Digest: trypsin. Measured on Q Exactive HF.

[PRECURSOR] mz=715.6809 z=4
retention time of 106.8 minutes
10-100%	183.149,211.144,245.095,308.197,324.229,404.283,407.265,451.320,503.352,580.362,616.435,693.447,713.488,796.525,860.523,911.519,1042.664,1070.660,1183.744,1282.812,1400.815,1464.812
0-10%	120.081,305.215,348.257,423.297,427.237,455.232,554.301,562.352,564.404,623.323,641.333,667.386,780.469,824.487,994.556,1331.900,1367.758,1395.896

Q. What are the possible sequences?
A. {"(+304.21)-VVLPM(+15.99)PILVLPPIVM(+15.99)SMLEK(+304.21)": "near certain"}

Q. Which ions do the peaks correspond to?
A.
mz,ion
451.320,y1
580.362,y2
693.447,y3
824.487,y4
911.519,y5
1367.758,y9
1464.812,y10
404.283,b1
503.352,b2
616.435,b3
713.488,b4
860.523,b5
1070.660,b7
1183.744,b8
1282.812,b9
1395.896,b10
562.352,y2-H2O
994.556,y6-CH4SO
1400.815,y10-CH4SO
796.525,b5-CH4SO
1331.900,b10-CH4SO
1042.664,a7
183.149,int. LP-CO
211.144,int. LP
245.095,int. PM(+15.99)
308.197,int. LPP
324.229,int. PIL
407.265,int. VLPP
423.297,int. PILV
455.232,int. LPM(+15.99)P
554.301,int. PPIVM(+15.99)
641.333,int. PPIVM(+15.99)S
667.386,int. PM(+15.99)PILV
305.215,cleaved tag

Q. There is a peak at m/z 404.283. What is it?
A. m/z 404.283: b1, the first residue (V), charge 1+.

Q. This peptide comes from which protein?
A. Sideroflexin-5 (Sfxn5, Q8CFD0), residues 259 to 278.

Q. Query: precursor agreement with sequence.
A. Compared with the calculated m/z (715.6810), the error amounts to -0.1 ppm.